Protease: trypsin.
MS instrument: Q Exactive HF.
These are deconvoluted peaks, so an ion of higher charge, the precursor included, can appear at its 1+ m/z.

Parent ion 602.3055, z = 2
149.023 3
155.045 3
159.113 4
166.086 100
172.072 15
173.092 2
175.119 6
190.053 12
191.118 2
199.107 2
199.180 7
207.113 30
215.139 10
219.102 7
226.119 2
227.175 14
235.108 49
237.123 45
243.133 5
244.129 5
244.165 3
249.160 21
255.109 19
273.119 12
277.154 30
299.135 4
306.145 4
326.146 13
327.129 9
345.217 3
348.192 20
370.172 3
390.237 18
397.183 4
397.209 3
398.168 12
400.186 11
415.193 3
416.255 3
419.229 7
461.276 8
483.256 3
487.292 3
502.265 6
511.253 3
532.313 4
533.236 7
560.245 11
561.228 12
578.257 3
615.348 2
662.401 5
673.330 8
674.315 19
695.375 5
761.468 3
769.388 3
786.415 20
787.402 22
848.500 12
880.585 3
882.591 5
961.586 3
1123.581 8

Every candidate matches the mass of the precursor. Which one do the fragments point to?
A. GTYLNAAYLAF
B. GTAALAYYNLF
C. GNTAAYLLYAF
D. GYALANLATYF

Option C, GNTAAYLLYAF. Per candidate, the matched b and y ions number 3 for A, 1 for B, 7 for C and 1 for D.

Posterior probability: 99%
Peaks accounted for: 166.086 is y1, 237.123 is y2, 400.186 is y3, 172.072 is b2, 273.119 is b3, 415.193 is b5, 578.257 is b6, 155.045 is b2-NH3, 255.109 is b3-H2O, 326.146 is b4-H2O, 327.129 is b4-NH3, 397.183 is b5-H2O, 398.168 is b5-NH3, 560.245 is b6-H2O, 561.228 is b6-NH3, 673.330 is b7-H2O, 674.315 is b7-NH3, 786.415 is b8-H2O, 787.402 is b8-NH3, 173.092 is internal TA, 199.180 is internal LL-CO, 207.113 is internal AY-CO, 226.119 is internal TAA-H2O, 227.175 is internal LL, 235.108 is internal AY, 244.129 is internal TAA, 249.160 is internal YL-CO, 277.154 is internal YL, 306.145 is internal AAY, 348.192 is internal AYL, 390.237 is internal YLL, 419.229 is internal AAYL, 461.276 is internal AYLL